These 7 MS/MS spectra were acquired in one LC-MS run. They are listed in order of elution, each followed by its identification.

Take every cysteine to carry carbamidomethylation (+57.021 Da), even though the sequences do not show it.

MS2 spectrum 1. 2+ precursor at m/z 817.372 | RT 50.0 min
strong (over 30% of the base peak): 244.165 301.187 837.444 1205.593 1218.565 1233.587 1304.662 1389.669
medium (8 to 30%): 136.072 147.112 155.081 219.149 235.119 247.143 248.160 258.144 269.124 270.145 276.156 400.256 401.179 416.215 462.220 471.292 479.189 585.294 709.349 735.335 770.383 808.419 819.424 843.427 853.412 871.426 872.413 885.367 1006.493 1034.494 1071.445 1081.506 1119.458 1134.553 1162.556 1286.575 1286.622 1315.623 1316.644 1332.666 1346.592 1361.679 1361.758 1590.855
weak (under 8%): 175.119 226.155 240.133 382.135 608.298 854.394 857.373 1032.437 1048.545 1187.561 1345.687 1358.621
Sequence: SSLGGLSCHCIADEK
Reliability: high
PTMs: only the fixed ones | Formula: C65H108N20O25S2 | Monoisotopic mass: 1632.7236 Da | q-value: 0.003 | Measured neutral mass: 1632.729 Da
Explained peaks:
| m/z | ion |
|---|---|
| 147.112 | y1 |
| 258.144 | y2-H2O |
| 270.145 | b3-H2O |
| 276.156 | y2 |
| 462.220 | y4 |
| 735.335 | y6 |
| 1119.458 | y9 |
| 1346.592 | y12 |
Further peaks fit a co-eluting peptide: ERDAIGQTYQAVGPK (2+, m/z 816.92): y2 244.165, y3 301.187, y4 400.256, b3 401.179, y5 471.292, b7 770.383, b8 871.426, b9 1034.494, y10 1048.545, b10 1162.556, b11 1233.587, b13 1389.669

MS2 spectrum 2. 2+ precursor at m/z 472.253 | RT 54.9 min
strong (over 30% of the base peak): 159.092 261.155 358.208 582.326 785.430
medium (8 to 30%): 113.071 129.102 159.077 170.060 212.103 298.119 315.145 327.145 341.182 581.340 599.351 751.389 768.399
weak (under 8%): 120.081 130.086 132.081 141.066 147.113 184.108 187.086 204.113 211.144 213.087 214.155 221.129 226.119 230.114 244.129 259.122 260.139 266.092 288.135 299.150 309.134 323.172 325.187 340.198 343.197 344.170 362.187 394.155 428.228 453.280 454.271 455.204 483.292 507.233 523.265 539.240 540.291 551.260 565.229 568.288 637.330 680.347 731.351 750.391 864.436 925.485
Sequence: GTWQLPNK
Reliability: very high
PTMs: none | Formula: C43H66N12O12 | Monoisotopic mass: 942.4923 Da | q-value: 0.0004 | Measured neutral mass: 942.491 Da
Explained peaks:
| m/z | ion |
|---|---|
| 129.102 | y1-H2O |
| 130.086 | y1-NH3 |
| 141.066 | b2-H2O |
| 147.113 | y1 |
| 159.077 | b2 |
| 159.092 | imm. W |
| 184.108 | int(PN-CO) |
| 211.144 | int(LP) |
| 212.103 | int(PN) |
| 244.129 | y2-NH3 |
| 260.139 | int(TW-CO) |
| 261.155 | y2 |
| 288.135 | int(TW) |
| 315.145 | int(WQ) |
| 325.187 | int(LPN) |
| 327.145 | b3-H2O |
| 340.198 | y3-H2O |
| 341.182 | y3-NH3 |
| 358.208 | y3 |
| 428.228 | int(WQL) |
| 453.280 | y4-H2O |
| 454.271 | y4-NH3 |
| 455.204 | b4-H2O |
| 568.288 | b5-H2O |
| 582.326 | y5-NH3 |
| 599.351 | y5 |
| 768.399 | y6-NH3 |
| 785.430 | y6 |

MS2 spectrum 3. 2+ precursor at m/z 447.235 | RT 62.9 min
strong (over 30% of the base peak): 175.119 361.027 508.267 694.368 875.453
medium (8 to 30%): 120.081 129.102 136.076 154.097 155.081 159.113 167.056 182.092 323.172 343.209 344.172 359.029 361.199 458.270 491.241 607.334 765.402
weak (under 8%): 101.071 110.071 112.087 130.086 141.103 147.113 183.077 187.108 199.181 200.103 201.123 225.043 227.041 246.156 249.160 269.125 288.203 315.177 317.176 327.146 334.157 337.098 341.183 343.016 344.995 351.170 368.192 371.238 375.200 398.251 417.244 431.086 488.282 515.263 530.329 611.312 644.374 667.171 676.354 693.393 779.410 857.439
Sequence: QASVFWR
Reliability: very high
PTMs: none | Formula: C42H60N12O10 | Monoisotopic mass: 892.4555 Da | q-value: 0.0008 | Measured neutral mass: 892.455 Da
Explained peaks:
| m/z | ion |
|---|---|
| 101.071 | a1 |
| 112.087 | imm. R-NH3 |
| 120.081 | imm. F |
| 159.113 | int(SV-CO) |
| 175.119 | y1 |
| 182.092 | b2-H2O |
| 183.077 | b2-NH3 |
| 187.108 | int(SV) |
| 200.103 | b2 |
| 269.125 | b3-H2O |
| 334.157 | int(FW) |
| 344.172 | y2-NH3 |
| 361.199 | y2 |
| 368.192 | b4-H2O |
| 491.241 | y3-NH3 |
| 508.267 | y3 |
| 515.263 | b5-H2O |
| 607.334 | y4 |
| 676.354 | y5-H2O |
| 694.368 | y5 |
| 765.402 | y6 |

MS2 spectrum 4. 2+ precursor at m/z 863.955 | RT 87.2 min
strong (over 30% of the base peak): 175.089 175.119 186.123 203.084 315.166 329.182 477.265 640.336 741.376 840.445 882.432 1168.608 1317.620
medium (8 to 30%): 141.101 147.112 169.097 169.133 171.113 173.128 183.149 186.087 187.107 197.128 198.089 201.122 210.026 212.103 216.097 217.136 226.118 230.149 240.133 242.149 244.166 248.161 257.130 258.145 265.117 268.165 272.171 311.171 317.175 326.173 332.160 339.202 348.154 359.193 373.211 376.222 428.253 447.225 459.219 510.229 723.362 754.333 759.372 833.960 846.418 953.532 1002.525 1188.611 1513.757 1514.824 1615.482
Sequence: AMLGSVSQLVTYTQTK
Reliability: very high
PTMs: none | Formula: C75H127N19O25S | Monoisotopic mass: 1725.8971 Da | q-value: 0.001 | Measured neutral mass: 1725.895 Da
Explained peaks:
| m/z | ion |
|---|---|
| 147.112 | y1 |
| 175.089 | a2 |
| 203.084 | b2 |
| 230.149 | y2-H2O |
| 240.133 | int(LGS-H2O) |
| 248.161 | y2 |
| 258.145 | int(LGS) |
| 311.171 | int(SQL-H2O) |
| 315.166 | int(VSQ) |
| 329.182 | int(SQL) |
| 359.193 | y3-NH3 |
| 376.222 | y3 |
| 477.265 | y4 |
| 640.336 | y5 |
| 723.362 | y6-H2O |
| 741.376 | y6 |
| 840.445 | y7 |
| 953.532 | y8 |
| 1168.608 | y10 |

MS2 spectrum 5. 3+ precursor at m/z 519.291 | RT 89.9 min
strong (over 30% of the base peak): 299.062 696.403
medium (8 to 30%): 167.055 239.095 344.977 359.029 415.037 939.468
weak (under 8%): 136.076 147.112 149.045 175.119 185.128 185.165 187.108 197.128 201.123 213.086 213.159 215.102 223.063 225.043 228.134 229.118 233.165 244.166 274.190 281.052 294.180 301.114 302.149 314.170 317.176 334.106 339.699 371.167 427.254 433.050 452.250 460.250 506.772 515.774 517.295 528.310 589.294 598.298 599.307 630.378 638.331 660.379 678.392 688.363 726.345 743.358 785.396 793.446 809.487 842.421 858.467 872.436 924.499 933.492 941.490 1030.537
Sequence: DVVIVPDTSLAEAVK
Reliability: high
PTMs: none | Formula: C69H118N16O24 | Monoisotopic mass: 1554.8505 Da | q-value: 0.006 | Measured neutral mass: 1554.851 Da
Explained peaks:
| m/z | ion |
|---|---|
| 147.112 | y1 |
| 187.108 | a2 |
| 215.102 | b2 |
| 314.170 | b3 |
| 427.254 | b4 |
| 506.772 | y10-H2O 2+ |
| 515.774 | y10 2+ |
| 517.295 | y5 |
| 630.378 | y6 |
| 933.492 | y9 |
| 1030.537 | y10 |

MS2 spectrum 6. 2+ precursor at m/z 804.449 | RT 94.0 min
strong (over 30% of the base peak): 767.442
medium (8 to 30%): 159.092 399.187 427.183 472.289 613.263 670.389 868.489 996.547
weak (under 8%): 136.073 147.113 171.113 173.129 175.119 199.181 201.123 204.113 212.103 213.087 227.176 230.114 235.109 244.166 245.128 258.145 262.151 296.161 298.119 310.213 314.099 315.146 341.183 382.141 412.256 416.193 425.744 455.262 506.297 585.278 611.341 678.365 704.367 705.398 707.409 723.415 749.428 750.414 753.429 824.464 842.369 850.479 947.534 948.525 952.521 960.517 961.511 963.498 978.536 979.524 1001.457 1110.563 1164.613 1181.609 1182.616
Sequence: ILTVAFDGISTTIEK
Reliability: high
PTMs: none | Formula: C73H122N16O24 | Monoisotopic mass: 1606.8818 Da | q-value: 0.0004 | Measured neutral mass: 1606.883 Da
Explained peaks:
| m/z | ion |
|---|---|
| 147.113 | y1 |
| 199.181 | a2 |
| 227.176 | b2 |
| 258.145 | y2-H2O |
| 310.213 | b3-H2O |
| 678.365 | y6 |
| 963.498 | y9 |
| 1110.563 | y10 |
| 1181.609 | y11 |

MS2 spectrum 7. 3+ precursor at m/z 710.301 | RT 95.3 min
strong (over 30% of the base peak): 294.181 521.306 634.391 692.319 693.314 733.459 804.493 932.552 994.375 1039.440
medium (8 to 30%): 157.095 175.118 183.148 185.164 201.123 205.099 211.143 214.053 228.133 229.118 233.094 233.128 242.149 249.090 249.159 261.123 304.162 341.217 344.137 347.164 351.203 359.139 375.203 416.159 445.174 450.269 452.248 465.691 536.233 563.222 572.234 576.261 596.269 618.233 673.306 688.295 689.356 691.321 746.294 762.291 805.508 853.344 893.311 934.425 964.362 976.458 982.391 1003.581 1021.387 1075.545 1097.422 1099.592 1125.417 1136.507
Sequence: DLSM(ox)LPMDLDECPYEER
Reliability: very high
PTMs: oxidation on M4 | Formula: C88H137N21O34S3 | Monoisotopic mass: 2127.8799 Da | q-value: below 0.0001 | Measured neutral mass: 2127.881 Da
Explained peaks:
| m/z | ion |
|---|---|
| 175.118 | y1 |
| 201.123 | a2 |
| 229.118 | b2 |
| 304.162 | y2 |
| 347.164 | y5 2+ |
| 445.174 | b4-H2O |
| 572.234 | int(PMDLD) |
| 576.261 | b5 |
| 596.269 | y4 |
| 693.314 | y5 |
| 853.344 | y6 |
| 982.391 | y7 |
| 1097.422 | y8 |
Further peaks fit a co-eluting peptide: TMM(ox)YQHADMAGAAVIAGVFK (3+, m/z 710.01): b2 233.094, y2 294.181, y4 450.269, y5 521.306, y6 634.391, y7 733.459, y8 804.493, y10 932.552, b8 994.375, b9 1125.417

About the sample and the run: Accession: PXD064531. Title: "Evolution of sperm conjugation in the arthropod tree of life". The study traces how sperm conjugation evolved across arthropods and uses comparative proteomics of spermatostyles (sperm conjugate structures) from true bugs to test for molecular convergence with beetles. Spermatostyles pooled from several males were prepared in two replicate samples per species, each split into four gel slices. Sample details: organism: Cuerna striata; material: spermatostyles (pooled from several males); extract: SDS-PAGE gel slice, in-gel tryptic digest; fraction: gel slice 4. Protein digestion was performed with trypsin. Acquisition instrument: Orbitrap Fusion Lumos.